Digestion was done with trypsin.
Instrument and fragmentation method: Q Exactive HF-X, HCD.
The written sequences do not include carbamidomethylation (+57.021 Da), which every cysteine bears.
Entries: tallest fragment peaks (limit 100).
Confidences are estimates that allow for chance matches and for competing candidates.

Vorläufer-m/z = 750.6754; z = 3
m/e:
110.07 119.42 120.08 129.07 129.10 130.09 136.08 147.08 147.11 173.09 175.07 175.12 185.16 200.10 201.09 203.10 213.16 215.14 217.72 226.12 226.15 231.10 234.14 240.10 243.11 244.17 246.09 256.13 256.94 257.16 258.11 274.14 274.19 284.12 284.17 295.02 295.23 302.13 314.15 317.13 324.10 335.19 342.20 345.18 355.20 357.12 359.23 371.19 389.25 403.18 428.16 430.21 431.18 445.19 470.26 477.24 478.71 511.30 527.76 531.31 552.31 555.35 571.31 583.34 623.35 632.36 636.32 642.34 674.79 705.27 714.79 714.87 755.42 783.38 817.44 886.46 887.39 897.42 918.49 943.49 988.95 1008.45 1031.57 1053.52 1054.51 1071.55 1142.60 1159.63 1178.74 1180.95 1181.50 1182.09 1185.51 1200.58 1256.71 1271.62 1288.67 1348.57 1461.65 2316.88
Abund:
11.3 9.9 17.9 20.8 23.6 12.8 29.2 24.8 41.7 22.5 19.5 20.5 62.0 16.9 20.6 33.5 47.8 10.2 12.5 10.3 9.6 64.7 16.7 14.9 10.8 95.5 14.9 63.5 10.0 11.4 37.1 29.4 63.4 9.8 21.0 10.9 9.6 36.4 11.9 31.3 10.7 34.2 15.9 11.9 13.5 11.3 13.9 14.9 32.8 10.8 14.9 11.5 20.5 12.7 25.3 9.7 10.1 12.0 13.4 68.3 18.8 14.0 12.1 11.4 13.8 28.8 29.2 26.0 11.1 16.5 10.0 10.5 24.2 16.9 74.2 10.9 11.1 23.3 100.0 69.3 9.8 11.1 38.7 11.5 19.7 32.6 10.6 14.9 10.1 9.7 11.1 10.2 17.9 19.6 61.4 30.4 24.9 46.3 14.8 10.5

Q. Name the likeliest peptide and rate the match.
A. SSVAQNMAIYCQNCAYK(+114.04)K, very strong

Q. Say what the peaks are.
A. y1-H2O at 129.10, y1-NH3 at 130.09, immonium Y at 136.08, a2 at 147.08, y1 at 147.11, b2 at 175.07, b3-H2O at 256.13, b3 at 274.14, b4 at 345.18, y2 at 389.25, y3 at 552.31, y4 at 623.35, y9²⁺ at 674.79, y5 at 783.38, y6 at 897.42, y7-NH3 at 1008.45, y8 at 1185.51, y9 at 1348.57, y10 at 1461.65
Probably mixed in: VLEQLTGQTPVTSK, charge 2, m/z 750.92; its peaks: b2 at 213.16, y2 at 234.14, y3 at 335.19, b3 at 342.20, b4 at 470.26, y5 at 531.31, b5 at 583.34, y6 at 632.36, y8 at 817.44, y9 at 918.49, y10 at 1031.57, y11 at 1159.63, y12 at 1288.67